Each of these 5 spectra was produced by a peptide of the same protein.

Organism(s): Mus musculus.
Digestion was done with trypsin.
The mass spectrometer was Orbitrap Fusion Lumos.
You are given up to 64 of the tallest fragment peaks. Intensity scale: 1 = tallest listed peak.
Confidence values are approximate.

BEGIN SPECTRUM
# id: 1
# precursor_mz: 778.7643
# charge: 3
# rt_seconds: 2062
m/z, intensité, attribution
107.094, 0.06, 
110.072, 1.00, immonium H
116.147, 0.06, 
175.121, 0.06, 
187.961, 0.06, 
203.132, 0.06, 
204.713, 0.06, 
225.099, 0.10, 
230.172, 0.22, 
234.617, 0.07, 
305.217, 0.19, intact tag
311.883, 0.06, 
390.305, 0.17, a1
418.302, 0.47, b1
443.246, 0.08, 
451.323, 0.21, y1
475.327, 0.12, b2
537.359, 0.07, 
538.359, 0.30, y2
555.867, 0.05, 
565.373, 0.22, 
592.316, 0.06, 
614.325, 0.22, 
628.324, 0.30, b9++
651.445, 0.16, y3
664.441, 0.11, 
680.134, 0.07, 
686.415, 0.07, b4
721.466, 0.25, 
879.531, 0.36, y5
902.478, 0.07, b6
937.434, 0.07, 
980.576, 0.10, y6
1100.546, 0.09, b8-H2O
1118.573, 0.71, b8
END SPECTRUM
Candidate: [+304.2071]-LGPNSETDHVTPMISK[+304.2071] - 99%

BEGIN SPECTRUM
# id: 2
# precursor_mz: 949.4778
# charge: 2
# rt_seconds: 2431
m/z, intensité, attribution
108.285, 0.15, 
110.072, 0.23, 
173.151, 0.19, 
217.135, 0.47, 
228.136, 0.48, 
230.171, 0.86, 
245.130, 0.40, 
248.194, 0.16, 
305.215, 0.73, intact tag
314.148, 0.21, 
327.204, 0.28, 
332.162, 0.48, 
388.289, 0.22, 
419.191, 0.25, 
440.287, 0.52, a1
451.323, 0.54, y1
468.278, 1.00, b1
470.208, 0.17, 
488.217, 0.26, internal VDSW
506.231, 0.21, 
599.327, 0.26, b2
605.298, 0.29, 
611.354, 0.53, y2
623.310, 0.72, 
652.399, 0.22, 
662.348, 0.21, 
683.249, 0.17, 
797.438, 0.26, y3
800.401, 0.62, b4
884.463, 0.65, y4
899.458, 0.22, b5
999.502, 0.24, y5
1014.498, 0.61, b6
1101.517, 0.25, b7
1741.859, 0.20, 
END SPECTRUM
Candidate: [+304.2071]-YMSNVDSWC[+57.0215]K[+304.2071] - 99%

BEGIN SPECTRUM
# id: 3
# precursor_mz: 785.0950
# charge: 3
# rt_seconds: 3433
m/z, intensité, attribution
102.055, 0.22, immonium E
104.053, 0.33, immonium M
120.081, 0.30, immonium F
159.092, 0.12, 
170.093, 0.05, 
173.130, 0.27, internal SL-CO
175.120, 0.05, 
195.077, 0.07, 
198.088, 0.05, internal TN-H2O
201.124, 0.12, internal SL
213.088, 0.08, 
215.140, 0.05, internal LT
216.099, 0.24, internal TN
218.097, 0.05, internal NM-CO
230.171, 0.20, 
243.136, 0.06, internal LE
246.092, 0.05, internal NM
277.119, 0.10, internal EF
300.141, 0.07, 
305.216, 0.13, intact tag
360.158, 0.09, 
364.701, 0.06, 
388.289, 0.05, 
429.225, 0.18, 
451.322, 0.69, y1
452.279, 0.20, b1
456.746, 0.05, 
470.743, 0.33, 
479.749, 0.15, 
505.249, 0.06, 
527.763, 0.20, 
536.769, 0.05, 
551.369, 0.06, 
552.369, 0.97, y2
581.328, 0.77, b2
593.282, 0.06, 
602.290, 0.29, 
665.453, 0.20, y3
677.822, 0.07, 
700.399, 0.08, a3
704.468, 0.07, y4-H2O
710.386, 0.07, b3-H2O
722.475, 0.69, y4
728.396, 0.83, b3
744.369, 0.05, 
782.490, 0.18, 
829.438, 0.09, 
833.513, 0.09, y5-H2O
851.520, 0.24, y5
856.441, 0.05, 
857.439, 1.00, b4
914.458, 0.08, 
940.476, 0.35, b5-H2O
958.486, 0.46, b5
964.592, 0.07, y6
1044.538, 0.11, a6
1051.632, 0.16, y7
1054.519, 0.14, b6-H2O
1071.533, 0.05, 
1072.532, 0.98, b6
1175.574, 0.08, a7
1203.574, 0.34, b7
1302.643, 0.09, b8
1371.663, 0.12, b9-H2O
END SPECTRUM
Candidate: [+304.2071]-FEFETNMVSLEGLTK[+304.2071] - 99%

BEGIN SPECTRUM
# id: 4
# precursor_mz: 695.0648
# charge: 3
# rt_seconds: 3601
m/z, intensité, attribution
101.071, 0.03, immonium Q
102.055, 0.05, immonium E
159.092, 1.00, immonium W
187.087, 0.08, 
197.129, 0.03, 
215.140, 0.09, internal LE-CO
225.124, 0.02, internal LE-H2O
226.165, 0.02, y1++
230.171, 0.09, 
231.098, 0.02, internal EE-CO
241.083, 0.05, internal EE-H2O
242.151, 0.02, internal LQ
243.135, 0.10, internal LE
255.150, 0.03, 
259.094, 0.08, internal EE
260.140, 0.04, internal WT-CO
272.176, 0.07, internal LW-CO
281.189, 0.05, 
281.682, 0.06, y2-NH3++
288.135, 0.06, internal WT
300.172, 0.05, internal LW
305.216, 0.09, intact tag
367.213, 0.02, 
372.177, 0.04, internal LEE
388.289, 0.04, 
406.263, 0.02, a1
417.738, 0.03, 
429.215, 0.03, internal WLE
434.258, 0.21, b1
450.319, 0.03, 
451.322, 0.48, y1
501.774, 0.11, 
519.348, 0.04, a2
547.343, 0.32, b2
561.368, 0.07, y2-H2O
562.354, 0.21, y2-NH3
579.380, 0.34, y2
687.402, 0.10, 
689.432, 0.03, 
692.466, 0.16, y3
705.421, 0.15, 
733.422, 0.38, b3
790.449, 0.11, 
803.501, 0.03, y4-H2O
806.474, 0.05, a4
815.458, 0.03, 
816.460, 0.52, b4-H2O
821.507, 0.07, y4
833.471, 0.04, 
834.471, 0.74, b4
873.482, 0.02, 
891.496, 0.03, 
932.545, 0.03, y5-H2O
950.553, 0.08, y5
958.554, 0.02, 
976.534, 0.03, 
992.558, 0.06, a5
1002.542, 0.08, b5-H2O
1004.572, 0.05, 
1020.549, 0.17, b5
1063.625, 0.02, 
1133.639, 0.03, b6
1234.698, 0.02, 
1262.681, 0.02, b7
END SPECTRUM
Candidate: [+304.2071]-ELWTWLEELQK[+304.2071] - 99%

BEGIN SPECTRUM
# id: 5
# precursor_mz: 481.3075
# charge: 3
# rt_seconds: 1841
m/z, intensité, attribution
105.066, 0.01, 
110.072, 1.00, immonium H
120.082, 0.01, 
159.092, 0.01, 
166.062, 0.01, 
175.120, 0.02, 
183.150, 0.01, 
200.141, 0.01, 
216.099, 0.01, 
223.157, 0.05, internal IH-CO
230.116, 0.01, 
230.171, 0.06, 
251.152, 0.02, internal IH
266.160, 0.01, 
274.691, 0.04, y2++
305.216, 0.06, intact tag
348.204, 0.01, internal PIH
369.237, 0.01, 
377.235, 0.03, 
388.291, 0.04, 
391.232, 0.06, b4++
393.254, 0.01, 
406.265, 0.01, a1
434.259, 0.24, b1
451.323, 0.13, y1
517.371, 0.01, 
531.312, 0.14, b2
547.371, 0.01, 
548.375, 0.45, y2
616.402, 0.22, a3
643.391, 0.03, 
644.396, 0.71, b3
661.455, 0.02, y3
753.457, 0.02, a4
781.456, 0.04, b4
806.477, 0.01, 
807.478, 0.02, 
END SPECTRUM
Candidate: [+304.2071]-EPIHIPK[+304.2071] - 99%

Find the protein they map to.
Triple functional domain protein (Trio, Q0KL02).